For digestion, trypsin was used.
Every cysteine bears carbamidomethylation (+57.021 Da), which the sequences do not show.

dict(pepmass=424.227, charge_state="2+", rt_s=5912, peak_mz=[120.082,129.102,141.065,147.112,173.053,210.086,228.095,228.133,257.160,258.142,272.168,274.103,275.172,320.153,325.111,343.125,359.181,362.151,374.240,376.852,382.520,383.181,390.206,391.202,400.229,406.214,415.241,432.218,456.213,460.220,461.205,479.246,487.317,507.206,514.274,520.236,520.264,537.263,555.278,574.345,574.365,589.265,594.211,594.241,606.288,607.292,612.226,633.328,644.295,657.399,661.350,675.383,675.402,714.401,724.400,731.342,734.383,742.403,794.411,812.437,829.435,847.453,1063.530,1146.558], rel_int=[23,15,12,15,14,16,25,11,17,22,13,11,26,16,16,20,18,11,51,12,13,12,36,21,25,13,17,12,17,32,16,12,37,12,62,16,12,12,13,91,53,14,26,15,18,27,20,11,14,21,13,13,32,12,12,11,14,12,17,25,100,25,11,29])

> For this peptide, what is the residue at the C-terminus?
The residue is lysine (K).

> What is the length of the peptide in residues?
8 amino acid residues.

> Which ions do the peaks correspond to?
129.102 -> y1-H2O | 147.112 -> y1 | 173.053 -> b2 | 257.160 -> y2-H2O | 258.142 -> y2-NH3 | 274.103 -> b3 | 275.172 -> y2 | 343.125 -> b4-H2O | 374.240 -> y3 | 456.213 -> b5-H2O | 487.317 -> y4 | 555.278 -> b6-H2O | 574.365 -> y5 | 657.399 -> y6-H2O | 675.402 -> y6 | 714.401 -> y7-H2O | 847.453 -> prec

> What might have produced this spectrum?
DGTSLVQK
ID confidence: 0.99
Close rivals: none

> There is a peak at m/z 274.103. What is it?
Peak m/z 274.103 -> b3: the first 3 residues (DGT), charge 1+.

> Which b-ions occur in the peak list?
b2 and b3.